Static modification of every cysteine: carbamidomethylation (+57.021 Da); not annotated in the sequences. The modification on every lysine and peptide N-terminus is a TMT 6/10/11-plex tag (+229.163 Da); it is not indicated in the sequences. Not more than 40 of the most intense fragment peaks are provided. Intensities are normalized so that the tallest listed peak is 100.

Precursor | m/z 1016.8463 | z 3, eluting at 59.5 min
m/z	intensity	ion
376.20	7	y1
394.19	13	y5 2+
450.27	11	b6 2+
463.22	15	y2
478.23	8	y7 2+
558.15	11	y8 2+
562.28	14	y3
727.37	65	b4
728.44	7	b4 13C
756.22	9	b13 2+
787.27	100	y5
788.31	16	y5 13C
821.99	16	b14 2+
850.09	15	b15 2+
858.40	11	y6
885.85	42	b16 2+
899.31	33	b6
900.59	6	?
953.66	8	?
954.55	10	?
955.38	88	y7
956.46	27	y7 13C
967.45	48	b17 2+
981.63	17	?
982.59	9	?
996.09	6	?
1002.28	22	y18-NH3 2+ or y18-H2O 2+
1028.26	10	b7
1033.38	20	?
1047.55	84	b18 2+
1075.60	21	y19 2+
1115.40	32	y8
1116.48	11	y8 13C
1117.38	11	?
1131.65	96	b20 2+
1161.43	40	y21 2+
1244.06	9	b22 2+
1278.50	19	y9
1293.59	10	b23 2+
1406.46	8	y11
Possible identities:
- RLLDGDEGPNTGGMGAYCPAPQVSK (99%)
Mods: only the fixed ones
Molecular formula: C124[13C]8H212N34[15N]2O42S2
Precursor error: -1.3 ppm
Bonds covered: 14 of 24
Taxon: Mus musculus
Order taken from the database: R1-D4, G5-D6, G8-G13, P21-Q22

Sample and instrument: Derived from Mus musculus. Peptides were produced with trypsin as the protease. Fragmented by CID. Low-resolution MS/MS; allow 0.5 m/z on fragment masses.